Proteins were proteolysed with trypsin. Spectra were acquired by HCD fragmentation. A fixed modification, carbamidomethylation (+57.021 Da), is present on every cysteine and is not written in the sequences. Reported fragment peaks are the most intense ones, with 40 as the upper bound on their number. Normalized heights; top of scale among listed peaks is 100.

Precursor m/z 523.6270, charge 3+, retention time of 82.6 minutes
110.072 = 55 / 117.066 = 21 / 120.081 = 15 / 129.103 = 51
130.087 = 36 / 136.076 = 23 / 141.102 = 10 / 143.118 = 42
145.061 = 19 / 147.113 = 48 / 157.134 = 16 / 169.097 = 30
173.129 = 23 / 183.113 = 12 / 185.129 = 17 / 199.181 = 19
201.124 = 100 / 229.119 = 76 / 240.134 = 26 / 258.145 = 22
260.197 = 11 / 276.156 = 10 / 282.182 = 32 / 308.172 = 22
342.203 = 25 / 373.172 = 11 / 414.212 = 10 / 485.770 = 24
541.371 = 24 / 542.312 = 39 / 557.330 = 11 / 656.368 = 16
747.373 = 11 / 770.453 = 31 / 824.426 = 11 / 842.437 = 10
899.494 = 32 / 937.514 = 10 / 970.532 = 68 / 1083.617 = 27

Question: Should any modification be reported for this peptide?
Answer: No.

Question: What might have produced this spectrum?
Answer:
* GSIDILAEGRPALEK (near certain)

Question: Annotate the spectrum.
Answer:
y1: 147.113
y2: 276.156
y5: 557.330
y7: 770.453
y8: 899.494
y9: 970.532
y9++: 485.770
y10: 1083.617
y10++: 542.312
y12++: 656.368
b2: 145.061
b3: 258.145
b4: 373.172
y1-H2O: 129.103
y1-NH3: 130.087
b3-H2O: 240.134
a2: 117.066
int(PA-CO): 141.102
int(LA-CO): 157.134
int(PA): 169.097
int(SI-CO): 173.129
int(SI-H2O): 183.113
int(LA): 185.129
int(SI): 201.124
int(ID): 229.119
int(PAL): 282.182
int(IDI): 342.203
int(AEGR): 414.212

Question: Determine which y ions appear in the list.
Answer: y1, y2, y5, y7, y8, y9, y10 and y12.

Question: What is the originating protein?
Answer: Phosphoribosylformylglycinamidine synthase (Pfas, Q5SUR0), residues 172 to 186.

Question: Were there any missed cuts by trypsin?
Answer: There are none.

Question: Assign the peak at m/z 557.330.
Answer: The signal at m/z 557.330 is annotated y5: the last 5 residues (PALEK), charge 1+.